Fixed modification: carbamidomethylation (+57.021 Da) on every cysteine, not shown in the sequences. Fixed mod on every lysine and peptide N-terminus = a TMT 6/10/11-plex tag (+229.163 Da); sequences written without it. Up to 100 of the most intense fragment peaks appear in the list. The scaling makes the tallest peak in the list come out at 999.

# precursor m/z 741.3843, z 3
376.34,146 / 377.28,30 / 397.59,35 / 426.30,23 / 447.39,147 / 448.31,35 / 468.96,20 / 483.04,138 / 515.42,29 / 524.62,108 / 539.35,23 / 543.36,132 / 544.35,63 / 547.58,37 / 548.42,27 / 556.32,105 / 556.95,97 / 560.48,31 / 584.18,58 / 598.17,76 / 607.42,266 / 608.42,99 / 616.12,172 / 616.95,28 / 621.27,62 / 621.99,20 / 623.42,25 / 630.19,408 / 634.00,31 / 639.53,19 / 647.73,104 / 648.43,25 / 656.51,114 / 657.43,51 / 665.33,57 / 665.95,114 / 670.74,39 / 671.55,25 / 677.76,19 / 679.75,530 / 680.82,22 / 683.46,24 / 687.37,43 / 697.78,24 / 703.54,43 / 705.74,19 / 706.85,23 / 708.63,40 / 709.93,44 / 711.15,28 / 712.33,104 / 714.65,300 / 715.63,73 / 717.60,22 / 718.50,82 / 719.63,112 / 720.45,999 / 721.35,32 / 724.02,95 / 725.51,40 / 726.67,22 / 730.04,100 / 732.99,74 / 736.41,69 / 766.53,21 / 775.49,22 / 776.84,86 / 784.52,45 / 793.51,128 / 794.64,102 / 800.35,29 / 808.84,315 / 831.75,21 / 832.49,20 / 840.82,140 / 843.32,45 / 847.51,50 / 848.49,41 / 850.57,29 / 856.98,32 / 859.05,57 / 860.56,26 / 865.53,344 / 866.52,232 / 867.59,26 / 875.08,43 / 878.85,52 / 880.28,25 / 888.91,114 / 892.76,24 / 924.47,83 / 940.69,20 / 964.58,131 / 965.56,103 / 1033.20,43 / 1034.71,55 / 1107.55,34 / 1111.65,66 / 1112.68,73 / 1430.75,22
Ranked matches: {"LAELHGNM(ox)FVEECAK": 0.99}
Mods: oxidation on M8
Calculated monoisotopic mass: 2221.1277 Da
Share of listed intensity explained: 45%
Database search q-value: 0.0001
Organism: Homo sapiens
Neutral mass: 2221.131 Da
Residues the ladder does not order: L1-E3, N7-V10
Annotated peaks: y1 376.34, y2 447.39, y3 607.42, y4 736.41, y5 865.53, y12++ 840.82, b3 543.36, b4 656.51, b5 793.51, b6 850.57, b10++ 679.75, b12++ 808.84, b13++ 888.91, y4-H2O 718.50, y5-H2O 847.51, a3 515.42, b7++ or y6++ 483.04, y7++ or b8++ 556.32, b9++ or y8++ 630.19, y6 or b7 964.58, y1 iso1 377.28, y2 iso1 448.31, b3 iso1 544.35, y3 iso1 608.42, b4 iso1 657.43, y5 iso1 866.52

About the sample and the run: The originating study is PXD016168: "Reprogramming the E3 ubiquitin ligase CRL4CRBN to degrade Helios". Species sampled: Homo sapiens. The protease here was trypsin. Instrument: Orbitrap Fusion Lumos (fragmentation by CID). Fragment masses are of low resolution, good to about 0.5 m/z.